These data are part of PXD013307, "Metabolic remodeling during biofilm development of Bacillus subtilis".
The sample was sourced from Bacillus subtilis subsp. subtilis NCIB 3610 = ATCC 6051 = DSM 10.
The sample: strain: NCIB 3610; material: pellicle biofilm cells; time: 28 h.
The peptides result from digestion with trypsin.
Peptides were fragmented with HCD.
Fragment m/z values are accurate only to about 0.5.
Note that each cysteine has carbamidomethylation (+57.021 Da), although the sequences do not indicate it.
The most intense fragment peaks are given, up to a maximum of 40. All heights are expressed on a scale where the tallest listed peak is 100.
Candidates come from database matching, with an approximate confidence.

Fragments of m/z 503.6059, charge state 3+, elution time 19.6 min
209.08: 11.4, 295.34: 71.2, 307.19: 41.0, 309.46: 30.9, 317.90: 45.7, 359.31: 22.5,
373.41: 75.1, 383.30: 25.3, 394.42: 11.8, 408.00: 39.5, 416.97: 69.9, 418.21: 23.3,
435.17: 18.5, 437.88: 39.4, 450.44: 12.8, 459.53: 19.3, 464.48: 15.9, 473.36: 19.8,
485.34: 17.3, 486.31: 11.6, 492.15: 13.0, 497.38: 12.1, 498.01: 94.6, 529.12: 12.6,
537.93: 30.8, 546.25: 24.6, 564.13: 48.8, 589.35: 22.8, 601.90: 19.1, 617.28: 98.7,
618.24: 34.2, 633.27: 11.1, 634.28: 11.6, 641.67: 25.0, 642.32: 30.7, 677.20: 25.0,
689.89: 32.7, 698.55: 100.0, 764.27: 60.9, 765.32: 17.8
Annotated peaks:
ion	m/z
b2-H2O	209.08
y2	307.19
b6++	373.41
b7++	416.97
y3	435.17
b8++	473.36
b9++	537.93
y4	564.13
a5	589.35
b10++	601.90
b5	617.28
b5 iso1	618.24
y10++	641.67
y5	677.20
y11++	698.55
y6	764.27
y6 iso1	765.32
Proposed sequence: ILRPHQSIEQCK (confidence 0.99)
PTMs: only the fixed ones
Molecular formula: C64H109N21O19S
Mass error: +1.9 ppm
Matched intensity: 53%
Source protein: Uncharacterized N-acetyltransferase YitI (yitI, O06744)
Protein positions: 19-30
Observed mass: 1507.796 Da
Order not fixed by the main ion series: R3-H5, C11-K12